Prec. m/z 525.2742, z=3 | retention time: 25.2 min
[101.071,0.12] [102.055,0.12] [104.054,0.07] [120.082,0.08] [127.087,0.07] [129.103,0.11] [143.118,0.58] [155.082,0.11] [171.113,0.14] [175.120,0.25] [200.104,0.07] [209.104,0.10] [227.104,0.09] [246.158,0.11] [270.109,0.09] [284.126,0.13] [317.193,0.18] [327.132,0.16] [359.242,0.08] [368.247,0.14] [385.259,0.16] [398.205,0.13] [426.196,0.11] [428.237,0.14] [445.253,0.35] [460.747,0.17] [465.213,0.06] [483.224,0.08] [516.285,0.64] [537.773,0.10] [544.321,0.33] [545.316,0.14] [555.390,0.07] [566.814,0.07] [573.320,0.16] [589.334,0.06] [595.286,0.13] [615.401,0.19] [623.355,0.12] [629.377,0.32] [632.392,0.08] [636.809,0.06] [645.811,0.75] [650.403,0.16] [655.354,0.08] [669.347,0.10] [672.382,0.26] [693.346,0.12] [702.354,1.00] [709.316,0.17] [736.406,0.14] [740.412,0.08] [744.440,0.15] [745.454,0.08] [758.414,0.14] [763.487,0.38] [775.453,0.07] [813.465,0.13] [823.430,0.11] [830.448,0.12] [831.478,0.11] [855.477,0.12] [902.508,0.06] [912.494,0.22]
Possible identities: {"GLLTDRDTEGMPLR": 0.99}
Chemical formula: C65H112N20O23S | Calculated mass: 1572.7930 Da | Error: +4.9 ppm | Share of listed intensity explained: 24% | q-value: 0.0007 | Observed mass: 1572.801 Da | Order taken from the database: G1-L2, T4-D5, R6-E9, G10-M11, P12-L13
Fragment annotation: 102.055 E immonium, 104.054 M immonium, 143.118 a2, 171.113 b2, 175.120 y1, 385.259 y3, 537.773 y9(2+), 573.320 y5, 595.286 b11(2+), 636.809 y11-H2O(2+), 645.811 y11(2+), 693.346 y12-H2O(2+)
Likely interfering peptide: AHKVTLIPGDGVGPEIAQAAR, 4+, precursor 525.80. Ions: 209.104 b2, 246.158 y2, 317.193 y3, 445.253 y4, 629.377 y6, 650.403 b6, 758.414 y7, 763.487 b7, 912.494 y9

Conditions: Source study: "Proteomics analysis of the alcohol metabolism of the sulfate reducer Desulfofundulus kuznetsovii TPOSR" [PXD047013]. Sample species: Desulfofundulus sp. TPOSR. The sample: strain: TPOSR (DSM 110707); genome: GCF_011393055.1; material: cells; treatment: lactate (20 mM) as electron donor; time: mid-exponential phase. Digestion of the proteins employed trypsin. The measurements used Orbitrap Exploris 480 as the mass spectrometer and HCD for fragmentation.